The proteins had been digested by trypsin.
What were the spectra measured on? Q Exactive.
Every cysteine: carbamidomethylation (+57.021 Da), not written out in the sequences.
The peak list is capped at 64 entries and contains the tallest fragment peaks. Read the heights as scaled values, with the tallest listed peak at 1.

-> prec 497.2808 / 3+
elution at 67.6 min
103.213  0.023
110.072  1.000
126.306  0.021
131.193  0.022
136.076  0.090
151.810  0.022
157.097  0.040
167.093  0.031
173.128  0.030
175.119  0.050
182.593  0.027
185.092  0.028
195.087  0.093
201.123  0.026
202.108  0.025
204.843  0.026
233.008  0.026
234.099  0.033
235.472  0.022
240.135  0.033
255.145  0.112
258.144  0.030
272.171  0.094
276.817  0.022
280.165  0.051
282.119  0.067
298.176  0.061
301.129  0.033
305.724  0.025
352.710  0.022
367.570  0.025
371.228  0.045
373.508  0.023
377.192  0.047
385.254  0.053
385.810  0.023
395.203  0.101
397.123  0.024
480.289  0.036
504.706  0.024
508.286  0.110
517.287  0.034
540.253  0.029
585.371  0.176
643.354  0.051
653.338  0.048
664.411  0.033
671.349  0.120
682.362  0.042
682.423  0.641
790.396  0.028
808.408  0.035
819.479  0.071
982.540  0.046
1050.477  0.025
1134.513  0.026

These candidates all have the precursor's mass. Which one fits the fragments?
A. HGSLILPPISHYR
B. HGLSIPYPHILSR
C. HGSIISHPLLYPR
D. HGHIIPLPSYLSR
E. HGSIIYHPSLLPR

Option E.

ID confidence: very strong, 99%
Peak labels: {"y1": 175.119, "y2": 272.171, "y3": 385.254, "y5": 585.371, "y6": 682.423, "y7": 819.479, "y8": 982.540, "b2": 195.087, "b3": 282.119, "b4": 395.203, "b5": 508.286, "b6": 671.349, "b7": 808.408, "y2-NH3": 255.145, "y6-H2O": 664.411, "b4-H2O": 377.192, "b6-H2O": 653.338, "b7-H2O": 790.396, "a2": 167.093, "a5": 480.289, "a6": 643.354, "int(PS-CO)": 157.097, "int(SI-CO)": 173.128, "int(PS)": 185.092, "int(SI)": 201.123, "int(GSI-H2O)": 240.135, "int(GSI)": 258.144, "int(PSL-H2O)": 280.165, "int(PSL)": 298.176, "int(YH)": 301.129, "int(GSII)": 371.228, "imm. H": 110.072, "imm. Y": 136.076}